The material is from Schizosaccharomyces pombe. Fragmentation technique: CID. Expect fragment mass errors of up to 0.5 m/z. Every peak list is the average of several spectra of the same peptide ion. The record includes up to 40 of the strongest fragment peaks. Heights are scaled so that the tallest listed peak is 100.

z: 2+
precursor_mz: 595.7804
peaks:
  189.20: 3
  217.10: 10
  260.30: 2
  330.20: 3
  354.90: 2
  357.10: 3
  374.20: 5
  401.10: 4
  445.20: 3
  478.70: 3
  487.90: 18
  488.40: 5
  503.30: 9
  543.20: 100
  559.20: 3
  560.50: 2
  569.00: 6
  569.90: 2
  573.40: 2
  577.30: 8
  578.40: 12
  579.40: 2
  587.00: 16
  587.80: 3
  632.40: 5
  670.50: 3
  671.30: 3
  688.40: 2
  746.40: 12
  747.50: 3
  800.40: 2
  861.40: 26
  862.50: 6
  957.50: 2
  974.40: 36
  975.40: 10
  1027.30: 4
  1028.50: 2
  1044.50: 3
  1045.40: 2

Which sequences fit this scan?
SELDNEENLK
Match probability: 99%

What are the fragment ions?
260.30 y2, 374.20 y3, 503.30 y4, 632.40 y5, 746.40 y6, 861.40 y7, 974.40 y8, 487.90 y8 2+, 217.10 b2, 330.20 b3, 445.20 b4, 559.20 b5, 1044.50 b9, 957.50 y8-NH3, 543.20 y9-H2O 2+, 671.30 b6-NH3, 800.40 b7-NH3, 189.20 a2, 587.00 p-H2O 2+, 747.50 y6 iso1, 862.50 y7 iso1, 975.40 y8 iso1, 1045.40 b9 iso1

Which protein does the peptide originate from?
rRNA biogenesis protein rrp5 (rrp5, O74835), residues 86 to 95.

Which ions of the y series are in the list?
y2, y3, y4, y5, y6, y7 and y8.